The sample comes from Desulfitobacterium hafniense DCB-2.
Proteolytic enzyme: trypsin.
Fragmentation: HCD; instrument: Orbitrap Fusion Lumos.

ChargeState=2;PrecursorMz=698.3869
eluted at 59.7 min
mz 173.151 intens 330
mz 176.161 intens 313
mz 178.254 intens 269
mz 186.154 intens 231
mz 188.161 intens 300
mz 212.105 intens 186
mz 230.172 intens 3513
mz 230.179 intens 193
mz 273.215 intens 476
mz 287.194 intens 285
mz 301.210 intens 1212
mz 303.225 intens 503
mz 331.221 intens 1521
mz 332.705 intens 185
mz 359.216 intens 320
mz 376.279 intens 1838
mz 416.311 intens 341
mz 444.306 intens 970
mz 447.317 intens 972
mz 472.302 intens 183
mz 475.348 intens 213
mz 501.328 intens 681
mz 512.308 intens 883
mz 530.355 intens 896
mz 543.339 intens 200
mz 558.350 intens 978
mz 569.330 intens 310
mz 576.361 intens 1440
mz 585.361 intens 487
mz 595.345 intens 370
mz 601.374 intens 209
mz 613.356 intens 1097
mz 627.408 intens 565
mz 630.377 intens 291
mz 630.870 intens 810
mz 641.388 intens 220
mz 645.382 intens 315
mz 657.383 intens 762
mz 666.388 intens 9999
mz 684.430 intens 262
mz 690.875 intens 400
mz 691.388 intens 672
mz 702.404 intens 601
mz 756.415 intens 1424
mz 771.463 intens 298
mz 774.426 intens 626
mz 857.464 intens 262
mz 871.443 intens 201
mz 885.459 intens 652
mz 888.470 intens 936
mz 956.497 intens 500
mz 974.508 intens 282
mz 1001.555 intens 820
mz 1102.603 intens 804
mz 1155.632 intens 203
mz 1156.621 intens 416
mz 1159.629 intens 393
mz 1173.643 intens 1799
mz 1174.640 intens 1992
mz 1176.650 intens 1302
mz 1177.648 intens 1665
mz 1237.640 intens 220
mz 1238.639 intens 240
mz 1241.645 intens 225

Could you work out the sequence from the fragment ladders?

Taking the precursor at m/z 698.3869 with its charge of 2+, we get a neutral mass of 1394.759 Da.

From the C-terminus, the y series, with water plus one proton (19.018) as its origin:
y1 376.279: +357.261 = K(+229.16)
y2 447.317: +71.038 = A
y3 576.361: +129.044 = E
y4 691.388: +115.027 = D
End of the y ladder to MH+: 704.38 = residues not identified by this step

Reading the b ions from the N-terminus, with a proton (1.007) as the start:
b1 331.221: +330.214 = T with the terminal +229.16
b2 444.306: +113.085 = L/I
b3 558.350: +114.044 = N

From b 558.350, y 691.388 and the neutral mass: 147.04 = M(+15.99)

Peptide match (+229.16)-TLNM(+15.99)DEAK(+229.16); calc. mass 1394.748 Da. The steps do not tell L from I, so the letters chosen there are not shown by the ladders.

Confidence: very strong, 99%
Peak labels: 666.388 parent-64^2+, 230.172 whole tag, 376.279 y1, 331.221 b1, 576.361 y3, 756.415 b5-64, 558.350 b3, 447.317 y2, 444.306 b2, 888.470 y6-64, 530.355 a3, 1001.555 y7-64, 691.388 y4, 885.459 b6-64, 774.426 y5-64, 303.225 a1, 956.497 b7-64, 416.311 a2, 641.388 b4-64